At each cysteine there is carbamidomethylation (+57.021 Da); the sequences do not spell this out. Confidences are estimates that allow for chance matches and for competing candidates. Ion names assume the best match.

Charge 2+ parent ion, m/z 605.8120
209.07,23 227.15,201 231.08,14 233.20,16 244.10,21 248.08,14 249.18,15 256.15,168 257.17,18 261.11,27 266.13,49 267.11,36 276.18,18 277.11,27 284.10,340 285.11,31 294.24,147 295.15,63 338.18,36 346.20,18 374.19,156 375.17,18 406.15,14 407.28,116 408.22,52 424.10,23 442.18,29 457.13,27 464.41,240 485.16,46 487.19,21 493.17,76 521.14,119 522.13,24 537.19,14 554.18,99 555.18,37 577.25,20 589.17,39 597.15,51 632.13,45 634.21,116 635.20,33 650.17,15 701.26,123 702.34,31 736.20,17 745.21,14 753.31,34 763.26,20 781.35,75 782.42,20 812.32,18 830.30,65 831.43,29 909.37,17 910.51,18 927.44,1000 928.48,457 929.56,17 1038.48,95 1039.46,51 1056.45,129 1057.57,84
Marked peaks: 294.24 [y2]; 407.28 [y3]; 554.18 [y4]; 701.26 [y5]; 830.30 [y6]; 927.44 [y7]; 464.41 [y7²⁺]; 1056.45 [y8]; 284.10 [b3]; 277.11 [y2-NH3]; 1038.48 [y8-H2O]; 266.13 [b3-H2O]; 256.15 [a3]; 555.18 [y4+i]; 702.34 [y5+i]; 831.43 [y6+i]; 928.48 [y7+i]; 1057.57 [y8+i]
Sequence: GPEPEFFLFK [very high, 99%]
Formula: C61H83N11O15 | Monoisotopic mass: 1209.6070 Da | Precursor error: +2.0 ppm | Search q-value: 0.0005 | Precursor neutral mass: 1209.609 Da | Stretches of unproven order: G1-P2, F9-K10

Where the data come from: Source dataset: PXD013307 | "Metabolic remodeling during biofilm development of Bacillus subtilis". Taxon: Bacillus subtilis subsp. subtilis NCIB 3610 = ATCC 6051 = DSM 10. Sample details: strain: NCIB 3610; material: pellicle biofilm cells; time: 32 h. Protease for the digest: trypsin. MS2 fragmentation method: HCD. Fragments were measured at unit resolution, so match them within 0.5 m/z.